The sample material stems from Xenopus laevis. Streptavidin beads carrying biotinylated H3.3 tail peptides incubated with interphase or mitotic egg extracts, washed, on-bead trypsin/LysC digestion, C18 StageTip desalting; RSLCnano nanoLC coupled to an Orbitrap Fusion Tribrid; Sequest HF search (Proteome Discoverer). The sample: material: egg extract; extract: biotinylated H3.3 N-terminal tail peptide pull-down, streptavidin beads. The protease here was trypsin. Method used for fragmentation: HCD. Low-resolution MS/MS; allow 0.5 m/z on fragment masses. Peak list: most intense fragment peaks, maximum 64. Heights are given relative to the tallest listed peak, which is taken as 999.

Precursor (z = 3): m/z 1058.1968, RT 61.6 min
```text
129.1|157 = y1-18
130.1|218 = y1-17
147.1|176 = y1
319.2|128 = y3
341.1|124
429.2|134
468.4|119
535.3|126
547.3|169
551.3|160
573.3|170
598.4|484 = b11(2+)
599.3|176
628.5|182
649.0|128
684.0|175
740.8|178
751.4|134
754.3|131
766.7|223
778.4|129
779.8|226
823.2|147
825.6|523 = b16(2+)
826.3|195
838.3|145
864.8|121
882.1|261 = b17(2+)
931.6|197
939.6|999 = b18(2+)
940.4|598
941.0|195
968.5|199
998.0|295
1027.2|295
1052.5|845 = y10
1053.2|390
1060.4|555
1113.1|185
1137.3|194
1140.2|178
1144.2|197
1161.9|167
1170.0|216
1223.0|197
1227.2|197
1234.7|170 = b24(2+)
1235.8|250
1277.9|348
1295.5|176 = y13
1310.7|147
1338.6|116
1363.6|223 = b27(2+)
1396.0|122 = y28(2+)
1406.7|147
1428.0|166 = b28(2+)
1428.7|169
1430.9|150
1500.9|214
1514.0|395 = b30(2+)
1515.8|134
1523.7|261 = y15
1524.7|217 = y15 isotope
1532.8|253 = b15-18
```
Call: KPRPTRAEGSDVANAVLDGADCIMLSGETAK
How sure: very likely
Calculated mass: 3171.5652 Da
Precursor mass error: +1.0 ppm
Explained intensity: 39%
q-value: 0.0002
Order not shown by the fragments: K1-R3, P4-D11, V12-V16, G19-D21, C22-M24, L25-G27, T29-A30